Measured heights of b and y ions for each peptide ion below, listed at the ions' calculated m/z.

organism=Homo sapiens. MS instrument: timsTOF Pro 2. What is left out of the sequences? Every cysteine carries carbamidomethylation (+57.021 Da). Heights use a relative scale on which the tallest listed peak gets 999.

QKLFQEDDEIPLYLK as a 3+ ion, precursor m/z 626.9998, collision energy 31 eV
MZ 260.197 INT 159 (y2)
MZ 317.202 INT 224 (y5++)
MZ 370.245 INT 152 (b3)
MZ 373.744 INT 152 (y6++)
MZ 423.260 INT 369 (y3)
MZ 502.738 INT 500 (b8++)
MZ 517.313 INT 340 (b4)
MZ 536.344 INT 239 (y4)
MZ 567.259 INT 72 (b9++)
MZ 633.397 INT 999 (y5)
MZ 681.843 INT 94 (y11++)
MZ 746.481 INT 442 (y6)
MZ 875.524 INT 72 (y7)
MZ 889.441 INT 87 (b7)
MZ 990.551 INT 268 (y8)
MZ 1133.511 INT 72 (b9)

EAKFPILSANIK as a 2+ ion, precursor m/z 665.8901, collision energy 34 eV
MZ 260.197 INT 110 (y2)
MZ 329.182 INT 220 (b3)
MZ 374.240 INT 110 (y3)
MZ 445.277 INT 534 (y4)
MZ 476.250 INT 669 (b4)
MZ 532.309 INT 513 (y5)
MZ 645.393 INT 371 (y6)
MZ 686.387 INT 125 (b6)
MZ 758.477 INT 63 (y7)
MZ 855.530 INT 999 (y8)
MZ 1002.598 INT 173 (y9)
MZ 1071.583 INT 136 (b10)
MZ 1201.730 INT 52 (y11)

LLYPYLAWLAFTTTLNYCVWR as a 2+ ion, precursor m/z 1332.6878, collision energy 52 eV
MZ 361.198 INT 359 (y2)
MZ 390.239 INT 406 (b3)
MZ 460.267 INT 156 (y3)
MZ 620.297 INT 999 (y4)
MZ 650.355 INT 624 (b5)
MZ 763.439 INT 375 (b6)
MZ 783.361 INT 172 (y5)
MZ 834.476 INT 343 (b7)
MZ 897.404 INT 359 (y6)
MZ 1010.488 INT 375 (y7)
MZ 1020.555 INT 562 (b8)
MZ 1111.535 INT 609 (y8)
MZ 1133.639 INT 172 (b9)
MZ 1204.677 INT 343 (b10)
MZ 1212.583 INT 156 (y9)
MZ 1313.631 INT 390 (y10)
MZ 1351.745 INT 359 (b11)
MZ 1460.699 INT 390 (y11)
MZ 1531.736 INT 312 (y12)
MZ 1644.820 INT 937 (y13)

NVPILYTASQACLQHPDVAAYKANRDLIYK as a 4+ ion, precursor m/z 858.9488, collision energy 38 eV
MZ 310.176 INT 110 (y2)
MZ 311.171 INT 110 (b3)
MZ 326.189 INT 527 (y5++)
MZ 424.255 INT 428 (b4)
MZ 496.780 INT 659 (y8++)
MZ 642.359 INT 659 (y10++)
MZ 700.403 INT 472 (b6)
MZ 762.930 INT 110 (y13++)
MZ 801.451 INT 132 (b7)
MZ 868.970 INT 110 (y15++)
MZ 921.515 INT 999 (y7)
MZ 937.500 INT 593 (y16++)
MZ 1001.529 INT 110 (y17++)
MZ 1004.501 INT 472 (b18++)
MZ 1058.071 INT 220 (y18++)
MZ 1138.086 INT 241 (y19++)
MZ 1173.605 INT 648 (y20++)
MZ 1237.634 INT 538 (y21++)
MZ 1281.150 INT 252 (y22++)
MZ 1283.711 INT 505 (y10)
MZ 1316.669 INT 505 (y23++)
MZ 1367.193 INT 252 (y24++)
MZ 1448.724 INT 252 (y25++)
MZ 1449.222 INT 110 (b26++)
MZ 1505.266 INT 143 (y26++)

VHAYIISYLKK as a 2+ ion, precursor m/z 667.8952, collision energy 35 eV
MZ 237.135 INT 677 (b2)
MZ 275.208 INT 451 (y2)
MZ 308.172 INT 945 (b3)
MZ 388.292 INT 376 (y3)
MZ 471.235 INT 269 (b4)
MZ 551.355 INT 107 (y4)
MZ 584.319 INT 795 (b5)
MZ 638.387 INT 118 (y5)
MZ 697.403 INT 494 (b6)
MZ 751.471 INT 999 (y6)
MZ 784.435 INT 290 (b7)
MZ 864.555 INT 247 (y7)
MZ 947.499 INT 333 (b8)
MZ 1027.619 INT 580 (y8)
MZ 1060.583 INT 269 (b9)
MZ 1098.656 INT 387 (y9)
MZ 1235.715 INT 333 (y10)

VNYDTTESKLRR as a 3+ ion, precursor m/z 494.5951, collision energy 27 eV
MZ 330.219 INT 78 (y5++)
MZ 445.264 INT 316 (y7++)
MZ 495.788 INT 999 (y8++)
MZ 553.302 INT 378 (y9++)
MZ 572.399 INT 150 (y4)
MZ 634.833 INT 662 (y10++)
MZ 659.431 INT 228 (y5)
MZ 691.855 INT 223 (y11++)
MZ 1105.596 INT 57 (y9)

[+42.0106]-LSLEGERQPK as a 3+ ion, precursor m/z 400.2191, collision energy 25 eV
MZ 244.166 INT 999 (y2)
MZ 329.188 INT 231 (y5++)
MZ 372.224 INT 578 (y3)
MZ 422.220 INT 206 (y7++)
MZ 478.762 INT 330 (y8++)
MZ 485.261 INT 272 (b4)
MZ 714.389 INT 83 (y6)
MZ 956.516 INT 256 (y8)

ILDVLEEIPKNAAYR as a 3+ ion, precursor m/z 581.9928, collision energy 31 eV
MZ 342.202 INT 162 (b3)
MZ 361.701 INT 999 (y6++)
MZ 409.219 INT 137 (y3)
MZ 410.227 INT 587 (y7++)
MZ 480.257 INT 250 (y4)
MZ 594.299 INT 512 (y5)
MZ 652.354 INT 487 (y11++)
MZ 701.888 INT 337 (y12++)
MZ 759.402 INT 125 (y13++)
MZ 815.944 INT 487 (y14++)
MZ 819.447 INT 787 (y7)
MZ 932.531 INT 250 (y8)
MZ 1061.574 INT 549 (y9)
MZ 1190.616 INT 412 (y10)

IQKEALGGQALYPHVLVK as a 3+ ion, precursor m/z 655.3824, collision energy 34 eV
MZ 346.726 INT 636 (y6++)
MZ 359.265 INT 373 (y3)
MZ 370.245 INT 222 (b3)
MZ 428.258 INT 343 (y7++)
MZ 458.334 INT 706 (y4)
MZ 463.259 INT 252 (b9++)
MZ 484.800 INT 717 (y8++)
MZ 498.777 INT 414 (b10++)
MZ 499.287 INT 676 (b4)
MZ 570.325 INT 343 (b5)
MZ 584.348 INT 394 (y10++)
MZ 595.393 INT 827 (y5)
MZ 612.859 INT 383 (y11++)
MZ 641.369 INT 596 (y12++)
MZ 683.409 INT 626 (b6)
MZ 685.377 INT 293 (b13++)
MZ 692.445 INT 999 (y6)
MZ 697.911 INT 222 (y13++)
MZ 740.430 INT 262 (b7)
MZ 753.907 INT 585 (b14++)
MZ 797.452 INT 121 (b8)
MZ 803.441 INT 121 (b15++)
MZ 855.509 INT 888 (y7)
MZ 861.999 INT 212 (y16++)
MZ 925.510 INT 545 (b9)
MZ 968.593 INT 222 (y8)
MZ 996.547 INT 101 (b10)
MZ 1039.630 INT 101 (y9)
MZ 1109.631 INT 616 (b11)
MZ 1281.731 INT 232 (y12)
MZ 1465.853 INT 262 (y14)

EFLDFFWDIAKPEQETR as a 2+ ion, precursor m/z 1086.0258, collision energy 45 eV
MZ 276.167 INT 338 (y2)
MZ 505.229 INT 295 (b4)
MZ 533.268 INT 310 (y4)
MZ 662.310 INT 141 (y5)
MZ 759.363 INT 141 (y6)
MZ 887.458 INT 535 (y7)
MZ 958.495 INT 141 (y8)
MZ 985.445 INT 155 (b7)
MZ 1071.579 INT 774 (y9)
MZ 1100.472 INT 999 (b8)

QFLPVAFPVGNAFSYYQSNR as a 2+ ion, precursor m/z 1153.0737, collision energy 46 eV
MZ 389.218 INT 265 (b3)
MZ 504.252 INT 469 (y4)
MZ 585.340 INT 999 (b5)
MZ 656.377 INT 204 (b6)
MZ 803.445 INT 245 (b7)
MZ 917.411 INT 285 (y7)
MZ 1064.480 INT 550 (y8)
MZ 1475.768 INT 408 (b14)
MZ 1502.702 INT 204 (y13)

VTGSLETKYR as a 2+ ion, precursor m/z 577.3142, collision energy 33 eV
MZ 201.123 INT 522 (b2)
MZ 338.182 INT 818 (y2)
MZ 466.277 INT 818 (y3)
MZ 567.325 INT 545 (y4)
MZ 696.367 INT 590 (y5)
MZ 809.452 INT 976 (y6)
MZ 896.484 INT 954 (y7)
MZ 953.505 INT 885 (y8)
MZ 1054.553 INT 999 (y9)